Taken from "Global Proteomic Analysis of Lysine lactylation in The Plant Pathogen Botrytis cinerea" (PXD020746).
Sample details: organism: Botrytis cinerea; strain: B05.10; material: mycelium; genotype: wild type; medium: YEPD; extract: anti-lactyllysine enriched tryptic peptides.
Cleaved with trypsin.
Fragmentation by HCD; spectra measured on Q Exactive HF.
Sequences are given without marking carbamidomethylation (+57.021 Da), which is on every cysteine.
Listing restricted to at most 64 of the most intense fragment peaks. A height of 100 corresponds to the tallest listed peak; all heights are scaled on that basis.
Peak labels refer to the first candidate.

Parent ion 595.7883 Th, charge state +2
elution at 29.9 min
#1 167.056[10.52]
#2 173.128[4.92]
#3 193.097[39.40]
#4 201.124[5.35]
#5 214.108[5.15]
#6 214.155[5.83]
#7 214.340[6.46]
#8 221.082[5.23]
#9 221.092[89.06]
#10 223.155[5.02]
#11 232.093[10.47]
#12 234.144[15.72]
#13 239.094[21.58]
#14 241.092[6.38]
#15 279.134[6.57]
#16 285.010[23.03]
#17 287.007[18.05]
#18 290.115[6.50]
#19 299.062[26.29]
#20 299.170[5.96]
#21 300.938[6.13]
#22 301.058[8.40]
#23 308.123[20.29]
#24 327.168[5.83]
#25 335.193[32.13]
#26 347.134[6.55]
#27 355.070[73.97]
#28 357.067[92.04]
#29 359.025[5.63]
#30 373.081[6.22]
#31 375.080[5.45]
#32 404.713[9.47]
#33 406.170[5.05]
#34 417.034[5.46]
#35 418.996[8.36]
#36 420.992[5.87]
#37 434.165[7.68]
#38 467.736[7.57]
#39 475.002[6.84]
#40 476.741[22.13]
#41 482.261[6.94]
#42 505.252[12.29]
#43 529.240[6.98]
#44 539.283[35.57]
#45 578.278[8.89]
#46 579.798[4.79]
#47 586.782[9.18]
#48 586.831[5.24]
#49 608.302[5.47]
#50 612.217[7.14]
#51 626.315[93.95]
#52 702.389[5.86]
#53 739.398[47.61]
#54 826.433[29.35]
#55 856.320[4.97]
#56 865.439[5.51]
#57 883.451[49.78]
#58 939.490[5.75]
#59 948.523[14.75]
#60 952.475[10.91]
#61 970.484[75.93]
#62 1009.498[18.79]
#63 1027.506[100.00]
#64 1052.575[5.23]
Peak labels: y2 +SK (234.144) | y3 +T (335.193) | y4 +F (482.261) | y5 +G (539.283) | y6 +S (626.315) | y7 +L (739.398) | y8 +S (826.433) | y9 +G (883.451) | y10 +S (970.484) | y11 +G (1027.506) | b2 +YG (221.092) | b3 +S (308.123) | y6-H2O (608.302) | y8-H2O 2+ (404.713) | y9-H2O (865.439) | y10-H2O (952.475) | y10-H2O 2+ (476.741) | y11-H2O (1009.498) | y11-H2O 2+ (505.252) | b3-H2O (290.115) | b4-H2O (347.134) | b5-H2O (434.165) | a2 (193.097) | precursor-H2O 2+ (586.782) | int SL-CO (173.128) | int SL (201.124) | int SGS (232.093)
Likeliest peptide: YGSGSLSGFTSK, probability 0.99
Modified residues: none; Molecular formula: C52H79N13O19; Theoretical neutral mass: 1189.5615 Da; Precursor error: +0.4 ppm; Explained intensity: 63%; Bonds covered: 10 of 11; Order not fixed by the main ion series: S11-K12